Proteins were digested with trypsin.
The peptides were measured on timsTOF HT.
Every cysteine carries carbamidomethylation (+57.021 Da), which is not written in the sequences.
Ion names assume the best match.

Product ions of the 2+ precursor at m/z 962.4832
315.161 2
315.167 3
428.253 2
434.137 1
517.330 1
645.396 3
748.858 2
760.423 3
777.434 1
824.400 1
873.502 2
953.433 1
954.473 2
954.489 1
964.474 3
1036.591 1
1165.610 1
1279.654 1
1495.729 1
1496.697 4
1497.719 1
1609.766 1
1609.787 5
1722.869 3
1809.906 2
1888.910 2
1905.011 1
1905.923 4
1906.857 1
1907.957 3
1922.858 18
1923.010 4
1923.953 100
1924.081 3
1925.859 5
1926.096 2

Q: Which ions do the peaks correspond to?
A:
* 517.330 = y4
* 645.396 = y5 +Q
* 760.423 = y6 +D
* 873.502 = y7 +I
* 1165.610 = y9 +EY
* 1279.654 = y10 +N
* 1496.697 = y12 +GC
* 748.858 = y12^2
* 1609.787 = y13 +I
* 1722.869 = y14 +L
* 1809.906 = y15 +S
* 315.167 = b3 +NSL
* 428.253 = b4 +I
* 1923.953 = prec

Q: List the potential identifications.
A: NSLIGCNEYIDQLEKK, 0.99

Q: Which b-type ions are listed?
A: b3 and b4.

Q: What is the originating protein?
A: Uncharacterized protein (D1632_17320, A0A3M7L5R2), residues 140 to 155.

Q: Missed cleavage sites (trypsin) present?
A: 1 left uncut: after K15.